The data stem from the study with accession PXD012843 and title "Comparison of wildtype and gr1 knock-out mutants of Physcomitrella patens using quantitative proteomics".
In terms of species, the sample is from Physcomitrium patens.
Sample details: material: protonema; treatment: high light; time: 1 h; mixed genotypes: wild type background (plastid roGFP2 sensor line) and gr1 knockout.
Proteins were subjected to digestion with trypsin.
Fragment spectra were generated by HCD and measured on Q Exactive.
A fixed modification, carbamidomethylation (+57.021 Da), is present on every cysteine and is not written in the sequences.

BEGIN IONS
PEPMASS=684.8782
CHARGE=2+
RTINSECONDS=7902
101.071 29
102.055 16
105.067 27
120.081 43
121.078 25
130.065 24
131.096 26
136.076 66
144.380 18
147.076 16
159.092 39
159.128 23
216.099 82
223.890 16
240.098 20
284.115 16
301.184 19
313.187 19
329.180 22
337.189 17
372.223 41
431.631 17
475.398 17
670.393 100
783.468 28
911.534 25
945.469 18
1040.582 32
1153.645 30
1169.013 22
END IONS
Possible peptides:
#1 SQLEQIPGLVER	0.90
PTMs: none | Theoretical neutral mass: 1367.7409 Da | Precursor mass error: +0.7 ppm | Matched intensity: 43% | Cleavages seen: 5 of 11 | Neutral mass: 1367.742 Da
Fragment assignments: 670.393 y6; 216.099 b2; 1040.582 y9; 1153.645 y10; 101.071 Imm-Q; 783.468 y7; 911.534 y8; 329.180 b3; 301.184 a3; 102.055 Imm-E